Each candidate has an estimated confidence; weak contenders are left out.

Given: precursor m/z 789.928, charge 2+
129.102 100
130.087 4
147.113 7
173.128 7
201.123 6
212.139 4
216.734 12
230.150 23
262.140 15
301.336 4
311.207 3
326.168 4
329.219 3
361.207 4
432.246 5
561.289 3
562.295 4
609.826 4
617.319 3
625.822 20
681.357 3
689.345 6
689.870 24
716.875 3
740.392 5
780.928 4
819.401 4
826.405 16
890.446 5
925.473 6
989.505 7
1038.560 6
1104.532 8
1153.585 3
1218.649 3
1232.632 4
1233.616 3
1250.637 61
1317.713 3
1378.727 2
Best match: VTKPDLVHQEAVDK, firm, 99%
Matched intensity: 90%; Backbone bonds with an ion: 13 of 13; Protein: Microtubule-associated protein 2 (Map2, P20357); Protein positions: 1120-1133; Species: Mus musculus; Order taken from the database: none
Identified fragments:
ion	m/z
y1-H2O	129.102
y11	1250.637
y12^2	689.870
internal-TK	230.150
y11^2	625.822
y7	826.405
y2	262.140
y1	147.113
a2	173.128
b2	201.123
y6	689.345
y8	925.473
y9	1038.560
y13^2	740.392
y4	432.246
internal-TK-H2O	212.139
y1-NH3	130.087
y3	361.207
internal-PDLVH	562.295
b11^2	609.826
parent-H2O^2	780.928
y11-H2O	1232.632
internal-PDL	326.168
y11-NH3	1233.616
y5	561.289
b13^2	716.875
y10	1153.585
y12-NH3^2	681.357
b3	329.219
b3-H2O	311.207
b12	1317.713
b11	1218.649
y12	1378.727

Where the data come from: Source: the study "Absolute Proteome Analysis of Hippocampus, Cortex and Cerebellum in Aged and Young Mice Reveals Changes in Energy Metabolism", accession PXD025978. Species: Mus musculus. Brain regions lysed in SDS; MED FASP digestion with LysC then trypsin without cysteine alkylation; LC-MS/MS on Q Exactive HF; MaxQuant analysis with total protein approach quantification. Experimental condition: strain: C57BL/10J; extract: SDS lysate, MED FASP LysC and trypsin digest. Digested with trypsin. Instrument: Q Exactive HF, HCD.